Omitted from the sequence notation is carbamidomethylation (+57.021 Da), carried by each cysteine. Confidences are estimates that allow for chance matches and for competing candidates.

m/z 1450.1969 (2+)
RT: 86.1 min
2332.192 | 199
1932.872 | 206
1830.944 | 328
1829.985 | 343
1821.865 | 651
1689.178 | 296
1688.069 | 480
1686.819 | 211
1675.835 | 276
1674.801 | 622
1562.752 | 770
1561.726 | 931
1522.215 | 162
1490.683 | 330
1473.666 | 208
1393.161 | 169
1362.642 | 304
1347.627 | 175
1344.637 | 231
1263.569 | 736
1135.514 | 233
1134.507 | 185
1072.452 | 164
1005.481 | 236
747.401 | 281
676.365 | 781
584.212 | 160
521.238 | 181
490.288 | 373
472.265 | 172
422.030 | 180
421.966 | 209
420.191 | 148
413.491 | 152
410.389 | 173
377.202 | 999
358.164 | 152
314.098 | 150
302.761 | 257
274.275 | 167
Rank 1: LDESLTYQQFLAQVEEEEAWITEK
ID confidence: near certain
Mods: none | Formula: C130H195N29O46 | Precursor error: -0.6 ppm | Explained intensity: 53% | Bonds covered: 12 of 23 | From protein: Spectrin alpha chain (alpha-Spec, P13395) | Taxon: Drosophila melanogaster | Measured neutral mass: 2898.379 Da
Peak labels:
- y3, 377.20
- y4, 490.29
- y5, 676.37
- y6, 747.40
- y8, 1005.48
- y10, 1263.57
- y11, 1362.64
- y12, 1490.68
- y13, 1561.73
- y14, 1674.80
- y15, 1821.87
- b3, 358.16
- y11-H2O, 1344.64
- y12-NH3, 1473.67

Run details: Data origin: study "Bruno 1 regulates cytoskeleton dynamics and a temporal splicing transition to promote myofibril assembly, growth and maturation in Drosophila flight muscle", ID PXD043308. Organism: Drosophila melanogaster. Conditions of this sample: material: flight muscle. The protease here was trypsin. Precursors were fragmented using HCD; instrument: Q Exactive HF.